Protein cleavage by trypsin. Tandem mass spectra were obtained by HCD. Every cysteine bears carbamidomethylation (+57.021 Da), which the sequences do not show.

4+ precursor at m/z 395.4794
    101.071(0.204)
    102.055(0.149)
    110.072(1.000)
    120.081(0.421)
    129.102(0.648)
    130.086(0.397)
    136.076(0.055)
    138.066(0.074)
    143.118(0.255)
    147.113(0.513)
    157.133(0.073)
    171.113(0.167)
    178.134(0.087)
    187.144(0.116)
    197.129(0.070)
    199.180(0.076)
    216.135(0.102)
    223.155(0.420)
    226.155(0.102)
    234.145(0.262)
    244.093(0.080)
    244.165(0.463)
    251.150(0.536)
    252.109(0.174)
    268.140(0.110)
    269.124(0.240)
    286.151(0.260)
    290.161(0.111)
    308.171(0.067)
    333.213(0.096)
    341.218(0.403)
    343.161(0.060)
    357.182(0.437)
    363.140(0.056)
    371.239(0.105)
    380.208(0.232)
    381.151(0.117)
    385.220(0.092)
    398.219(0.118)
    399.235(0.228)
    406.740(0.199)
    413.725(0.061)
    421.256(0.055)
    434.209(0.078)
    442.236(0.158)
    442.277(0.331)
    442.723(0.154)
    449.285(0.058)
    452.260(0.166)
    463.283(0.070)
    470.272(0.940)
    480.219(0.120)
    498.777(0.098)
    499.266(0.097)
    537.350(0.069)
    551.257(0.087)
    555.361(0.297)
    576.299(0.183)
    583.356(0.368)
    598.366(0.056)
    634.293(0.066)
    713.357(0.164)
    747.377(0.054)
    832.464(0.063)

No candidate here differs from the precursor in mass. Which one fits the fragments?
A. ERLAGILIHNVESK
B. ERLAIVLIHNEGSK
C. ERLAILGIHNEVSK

Candidate C. b and y ions matched to peaks: 9 for A, 7 for B and 13 for C.

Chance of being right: 0.99
Fragment matches:
102.06 a1
110.07 imm(H)
129.10 y1-18
130.09 y1-17
143.12 internal LG-28
147.11 y1
171.11 internal LG
216.14 y2-18
223.16 internal IH-28
234.15 y2
244.09 internal NE
251.15 internal IH
252.11 internal HN
268.14 b2-18
269.12 b2-17
286.15 b2
308.17 internal GIH
333.21 y3
343.16 internal NEV
357.18 y6^2
363.14 internal HNE-18
371.24 a3
381.15 internal HNE
399.24 b3
413.73 y7^2
421.26 internal LGIH
442.24 y8^2
442.28 a4
452.26 b4-18
470.27 b4
480.22 internal HNEV
498.78 y9^2
555.36 a5
576.30 y5
583.36 b5
713.36 y6